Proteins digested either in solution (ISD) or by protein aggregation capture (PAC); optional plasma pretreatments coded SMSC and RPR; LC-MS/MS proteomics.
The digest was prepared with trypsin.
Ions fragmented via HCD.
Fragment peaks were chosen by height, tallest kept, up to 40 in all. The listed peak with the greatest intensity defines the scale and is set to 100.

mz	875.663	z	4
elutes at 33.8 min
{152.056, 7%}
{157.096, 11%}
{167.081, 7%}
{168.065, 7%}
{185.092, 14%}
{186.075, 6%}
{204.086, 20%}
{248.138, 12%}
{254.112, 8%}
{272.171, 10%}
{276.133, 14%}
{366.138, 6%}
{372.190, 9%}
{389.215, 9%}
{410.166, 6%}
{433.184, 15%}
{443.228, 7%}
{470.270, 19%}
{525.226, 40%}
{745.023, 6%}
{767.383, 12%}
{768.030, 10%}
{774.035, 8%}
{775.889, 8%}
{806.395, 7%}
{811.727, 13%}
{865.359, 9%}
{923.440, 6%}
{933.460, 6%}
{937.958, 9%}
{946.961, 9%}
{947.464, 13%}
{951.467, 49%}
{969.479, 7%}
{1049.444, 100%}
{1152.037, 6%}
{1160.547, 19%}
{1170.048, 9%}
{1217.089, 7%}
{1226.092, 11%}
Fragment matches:
y2 272.17
y4 470.27
y7 865.36
y7(2+) 433.18
y9 1049.44
y9(2+) 525.23
b2 276.13
b3 389.22
b16(2+) 775.89
b20(2+) 946.96
b26(2+) 1226.09
y7-H3PO4 767.38
y9-H3PO4 951.47
b3-NH3 372.19
b4-NH3 443.23
b20-H2O(2+) 937.96
b25-H2O(2+) 1160.55
b26-H2O(2+) 1217.09
a2 248.14
internal-SP-CO 157.10
internal-SP-H2O 167.08
internal-SP 185.09
b20(2+) iso1 947.46
Proposed peptides:
1) QFIAAQNLGPASGHGTPASSPSSSSLPSPMS[Phospho]PTPR (tentative, 60%)
Precursor neutral mass: 3498.623 Da